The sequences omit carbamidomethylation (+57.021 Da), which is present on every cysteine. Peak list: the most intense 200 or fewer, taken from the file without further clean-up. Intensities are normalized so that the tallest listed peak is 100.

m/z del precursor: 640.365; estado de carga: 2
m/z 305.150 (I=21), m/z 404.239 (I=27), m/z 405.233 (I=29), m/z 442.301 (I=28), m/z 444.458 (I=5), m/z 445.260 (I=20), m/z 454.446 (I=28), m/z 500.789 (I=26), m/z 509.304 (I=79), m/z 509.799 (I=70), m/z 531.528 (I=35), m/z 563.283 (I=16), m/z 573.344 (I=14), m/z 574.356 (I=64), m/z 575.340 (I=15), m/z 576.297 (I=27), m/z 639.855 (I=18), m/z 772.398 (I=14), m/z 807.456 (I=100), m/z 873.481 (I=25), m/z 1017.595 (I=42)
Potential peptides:
1) VYPLPHMPVVK (0.90)
Theoretical neutral mass: 1278.7159 Da; Matched intensity: 52%; Protein match: Succinate dehydrogenase iron-sulfur subunit (sdhB, Q57AZ5); Order not shown by the fragments: V1-Y2, P3-L4, P5-H6, P8-K11
Ion assignments:
ion	m/z
y4	442.301
y5	573.344
y7	807.456
y7++	404.239
y9	1017.595
y9++	509.304
y9-NH3++	500.789
PLPH internal	445.260
PLPHM internal	576.297

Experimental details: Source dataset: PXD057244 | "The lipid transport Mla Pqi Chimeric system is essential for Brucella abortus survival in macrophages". The biological source of the sample is Brucella abortus. The sample was digested using trypsin. Data acquired on timsTOF Pro.